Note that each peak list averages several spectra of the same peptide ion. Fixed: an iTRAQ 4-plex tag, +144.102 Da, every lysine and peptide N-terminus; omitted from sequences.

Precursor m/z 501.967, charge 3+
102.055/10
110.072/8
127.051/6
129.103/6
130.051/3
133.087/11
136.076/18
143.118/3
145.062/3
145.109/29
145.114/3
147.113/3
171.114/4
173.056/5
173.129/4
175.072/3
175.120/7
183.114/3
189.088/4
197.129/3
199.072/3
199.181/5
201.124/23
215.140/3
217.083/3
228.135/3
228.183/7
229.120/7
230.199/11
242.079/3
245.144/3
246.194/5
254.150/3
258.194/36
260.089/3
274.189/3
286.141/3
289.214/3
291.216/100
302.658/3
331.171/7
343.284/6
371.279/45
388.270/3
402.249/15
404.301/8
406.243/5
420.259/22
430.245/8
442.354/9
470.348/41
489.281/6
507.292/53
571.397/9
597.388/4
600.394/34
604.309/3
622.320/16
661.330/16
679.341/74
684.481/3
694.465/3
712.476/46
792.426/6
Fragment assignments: 291.216 [y1]; 420.259 [y2]; 507.292 [y3]; 254.150 [y3²⁺]; 622.320 [y4]; 679.341 [y5]; 792.426 [y6]; 258.194 [b1]; 371.279 [b2]; 470.348 [b3]; 712.476 [b5]; 274.189 [y1-NH3]; 402.249 [y2-H2O]; 489.281 [y3-H2O]; 245.144 [y3-H2O²⁺]; 604.309 [y4-H2O]; 302.658 [y4-H2O²⁺]; 661.330 [y5-H2O]; 331.171 [y5-H2O²⁺]; 694.465 [b5-H2O]; 230.199 [a1]; 343.284 [a2]; 442.354 [a3]; 684.481 [a5]; 143.118 [IG-CO internal]; 145.062 [GD-CO internal]; 171.114 [IG internal]; 173.056 [GD internal]; 189.088 [SE-CO internal]; 199.072 [SE-H2O internal]; 201.124 [VE-CO internal]; 217.083 [SE internal]; 229.120 [VE internal]; 242.079 [GDS-H2O internal]; 260.089 [GDS internal]; 286.141 [IGD internal]; 102.055 [E immonium]; 145.109 [intact tag]
Plausible peptides:
- LIVELIGDSEK [99%]
Mods: only the fixed ones
Order taken from the database: E4-L5

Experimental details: The sample derives from Plasmodium falciparum. Ions fragmented via HCD.